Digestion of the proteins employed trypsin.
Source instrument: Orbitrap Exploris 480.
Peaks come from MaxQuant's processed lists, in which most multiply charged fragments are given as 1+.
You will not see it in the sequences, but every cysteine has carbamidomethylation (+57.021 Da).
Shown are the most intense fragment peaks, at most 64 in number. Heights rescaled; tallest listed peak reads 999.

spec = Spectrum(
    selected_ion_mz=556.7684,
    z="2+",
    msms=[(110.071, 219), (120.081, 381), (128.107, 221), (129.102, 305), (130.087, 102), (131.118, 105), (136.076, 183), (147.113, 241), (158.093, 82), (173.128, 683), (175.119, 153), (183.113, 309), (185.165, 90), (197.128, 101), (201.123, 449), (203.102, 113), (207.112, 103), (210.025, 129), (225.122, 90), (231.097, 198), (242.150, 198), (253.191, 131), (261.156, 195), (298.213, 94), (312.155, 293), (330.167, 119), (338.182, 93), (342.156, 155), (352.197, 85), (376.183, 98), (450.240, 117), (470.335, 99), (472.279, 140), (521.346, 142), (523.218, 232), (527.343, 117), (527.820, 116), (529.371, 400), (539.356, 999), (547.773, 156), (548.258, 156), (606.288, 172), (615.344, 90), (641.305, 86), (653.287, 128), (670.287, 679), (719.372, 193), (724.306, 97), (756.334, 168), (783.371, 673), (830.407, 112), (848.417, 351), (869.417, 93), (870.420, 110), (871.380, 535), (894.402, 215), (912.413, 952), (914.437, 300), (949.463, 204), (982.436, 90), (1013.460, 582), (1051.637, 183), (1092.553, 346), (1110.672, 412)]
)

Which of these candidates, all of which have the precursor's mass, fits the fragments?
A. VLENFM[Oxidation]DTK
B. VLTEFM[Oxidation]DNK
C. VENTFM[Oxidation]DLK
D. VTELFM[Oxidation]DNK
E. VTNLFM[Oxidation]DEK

Option D.

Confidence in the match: 99%
Ions assigned: 120.08 (imm. F), 129.10 (y1-H2O), 130.09 (y1-NH3), 147.11 (y1), 173.13 (a2), 183.11 (b2-H2O), 201.12 (b2), 203.10 (int TE-CO), 231.10 (int TE), 261.16 (y2), 312.16 (b3-H2O), 330.17 (b3), 376.18 (y3), 523.22 (y4), 548.26 (parent-NH3(2+)), 606.29 (y5-CH4SO), 670.29 (y5), 719.37 (y6-CH4SO), 783.37 (y6), 848.42 (y7-CH4SO), 894.40 (y7-H2O), 912.41 (y7), 949.46 (y8-CH4SO), 1013.46 (y8)